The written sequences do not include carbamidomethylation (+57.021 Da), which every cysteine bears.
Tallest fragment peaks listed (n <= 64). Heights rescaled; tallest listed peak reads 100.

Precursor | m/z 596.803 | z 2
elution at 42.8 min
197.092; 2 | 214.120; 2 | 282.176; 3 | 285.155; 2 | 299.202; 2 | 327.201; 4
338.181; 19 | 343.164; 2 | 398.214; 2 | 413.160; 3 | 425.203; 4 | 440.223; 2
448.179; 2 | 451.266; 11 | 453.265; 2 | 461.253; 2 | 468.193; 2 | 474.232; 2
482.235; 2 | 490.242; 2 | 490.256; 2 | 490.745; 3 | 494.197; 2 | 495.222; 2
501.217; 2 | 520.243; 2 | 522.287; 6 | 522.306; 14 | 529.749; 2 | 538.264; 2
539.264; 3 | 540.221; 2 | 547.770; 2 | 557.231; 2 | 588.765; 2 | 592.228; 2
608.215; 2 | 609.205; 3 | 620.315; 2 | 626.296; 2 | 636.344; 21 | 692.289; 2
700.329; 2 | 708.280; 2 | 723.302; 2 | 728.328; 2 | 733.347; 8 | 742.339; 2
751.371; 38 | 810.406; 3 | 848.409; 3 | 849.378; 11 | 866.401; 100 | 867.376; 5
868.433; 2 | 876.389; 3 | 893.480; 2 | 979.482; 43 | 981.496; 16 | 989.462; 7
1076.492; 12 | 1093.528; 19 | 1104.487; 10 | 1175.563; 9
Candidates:
1) VNIDDNALYR, probability 99%
PTMs: none
Chemical formula: C51H81N15O18
Explained intensity: 70%
Bonds covered: 8 of 9
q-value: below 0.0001
Observed mass: 1191.591 Da
Peak labels: 338.18 [y2] | 451.27 [y3] | 522.31 [y4] | 636.34 [y5] | 751.37 [y6] | 866.40 [y7] | 979.48 [y8] | 490.24 [y8^2] | 1093.53 [y9] | 214.12 [b2] | 327.20 [b3] | 742.34 [b7] | 849.38 [y7-NH3] | 1076.49 [y9-NH3] | 538.26 [y9-H2O^2] | 197.09 [b2-NH3] | 425.20 [b4-NH3] | 540.22 [b5-NH3] | 299.20 [a3] | 343.16 [internal NID]

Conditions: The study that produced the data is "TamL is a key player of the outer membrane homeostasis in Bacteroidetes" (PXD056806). Sample species: Flavobacterium johnsoniae. Experimental condition: medium: CYE medium. Digested with trypsin. Measured on timsTOF Pro.